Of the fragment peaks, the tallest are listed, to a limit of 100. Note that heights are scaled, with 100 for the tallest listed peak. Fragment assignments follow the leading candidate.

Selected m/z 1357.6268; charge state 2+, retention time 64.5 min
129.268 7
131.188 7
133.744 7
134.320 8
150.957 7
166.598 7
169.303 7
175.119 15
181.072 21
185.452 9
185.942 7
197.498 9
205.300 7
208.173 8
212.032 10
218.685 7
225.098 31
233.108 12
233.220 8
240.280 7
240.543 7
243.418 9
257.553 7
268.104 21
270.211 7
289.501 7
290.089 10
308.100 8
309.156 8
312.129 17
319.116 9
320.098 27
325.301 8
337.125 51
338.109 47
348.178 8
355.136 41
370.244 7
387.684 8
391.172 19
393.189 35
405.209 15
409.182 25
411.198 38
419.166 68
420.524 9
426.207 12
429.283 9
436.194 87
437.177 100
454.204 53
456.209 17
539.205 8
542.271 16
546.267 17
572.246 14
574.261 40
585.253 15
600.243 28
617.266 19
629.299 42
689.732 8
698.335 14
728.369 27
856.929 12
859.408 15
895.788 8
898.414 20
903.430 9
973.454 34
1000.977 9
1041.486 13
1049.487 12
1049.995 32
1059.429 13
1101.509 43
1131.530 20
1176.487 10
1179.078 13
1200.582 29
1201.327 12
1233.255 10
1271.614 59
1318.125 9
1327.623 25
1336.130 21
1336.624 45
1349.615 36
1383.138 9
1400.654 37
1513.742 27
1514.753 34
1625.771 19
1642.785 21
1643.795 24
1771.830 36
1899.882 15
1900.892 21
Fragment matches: y(1) 175.119; b(1) 181.072; b(2) 268.104; b(3)-H2O 337.125; b(3) 355.136; y(3) 405.209; a(4) 426.207; b(4)-H2O 436.194; b(4) 454.204; internal PTQE 456.209; y(4) 542.271; internal PTQEE 585.253; b(5) 617.266; y(5) 629.299; internal PTQEEL 698.335; y(6) 728.369; y(7) 859.408; y(8) 973.454; y(17)++ 1000.977; y(18)++ 1049.487; y(9) 1101.509; y(10) 1200.582; y(11) 1271.614; y(12) 1400.654; y(13) 1513.742; y(13) isotope 1514.753; y(14)-NH3 1625.771; y(14) 1642.785; y(14) isotope 1643.795; y(15) 1771.830; y(16) 1899.882; y(16) isotope 1900.892
Peptide matches:
  (carb)-HSSVYPTQEELEAVQNMVSHTER (0.99)
Mods: carbamylation on the N-terminus | Share of listed intensity explained: 45% | Cleavages seen: 21 of 22 | Protein's organism: Homo sapiens | Neutral mass: 2713.239 Da | Residues the ladder does not order: T21-E22

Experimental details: The sample analysed here came from Homo sapiens. Experimental condition: clinical group: histologically normal; time: adult; material: CD4+ T cells; extract: basic reversed-phase peptide fractionation; method: basic reversed-phase fractionation, LTQ Orbitrap Elite; fraction: 05. Peptides were produced with trypsin as the protease. Ions fragmented via HCD.